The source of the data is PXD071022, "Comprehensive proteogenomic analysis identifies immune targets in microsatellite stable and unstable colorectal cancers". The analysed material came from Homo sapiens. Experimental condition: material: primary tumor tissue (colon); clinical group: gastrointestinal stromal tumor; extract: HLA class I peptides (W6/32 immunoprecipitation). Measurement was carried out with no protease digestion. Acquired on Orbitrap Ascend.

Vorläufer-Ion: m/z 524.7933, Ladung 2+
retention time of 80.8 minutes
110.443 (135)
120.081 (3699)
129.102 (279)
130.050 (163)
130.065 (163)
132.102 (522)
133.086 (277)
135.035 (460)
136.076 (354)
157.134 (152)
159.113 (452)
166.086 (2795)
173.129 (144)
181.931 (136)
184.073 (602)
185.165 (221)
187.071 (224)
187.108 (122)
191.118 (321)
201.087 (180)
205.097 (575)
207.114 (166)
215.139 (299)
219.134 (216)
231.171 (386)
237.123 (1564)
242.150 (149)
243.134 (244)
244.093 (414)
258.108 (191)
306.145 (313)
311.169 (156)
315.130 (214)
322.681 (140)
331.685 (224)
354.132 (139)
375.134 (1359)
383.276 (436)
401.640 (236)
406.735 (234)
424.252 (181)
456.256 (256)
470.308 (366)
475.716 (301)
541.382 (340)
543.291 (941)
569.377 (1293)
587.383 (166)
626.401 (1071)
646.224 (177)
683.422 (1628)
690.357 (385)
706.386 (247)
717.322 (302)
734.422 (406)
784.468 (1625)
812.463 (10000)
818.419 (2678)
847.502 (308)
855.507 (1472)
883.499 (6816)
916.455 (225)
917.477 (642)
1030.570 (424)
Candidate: RLLSVGGEAF, very strong
Modified residues: none; Monoisotopic mass: 1047.5713 Da; Precursor mass error: +0.7 ppm; Intensity explained: 68%; Bond coverage: 7 of 9; Taxon: Homo sapiens; Observed mass: 1047.572 Da
What each peak is: imm. F 120.081 | internal-SV-CO 159.113 | y1 166.086 | internal-GE 187.071 | internal-SV 187.108 | internal-EA 201.087 | y2 237.123 | internal-GGE 244.093 | internal-GEA 258.108 | internal-GGEA 315.130 | b3 383.276 | b8++ 406.735 | b4 470.308 | a5 541.382 | b5 569.377 | b6 626.401 | b7 683.422 | a8 784.468 | b8 812.463 | a9 855.507 | b9 883.499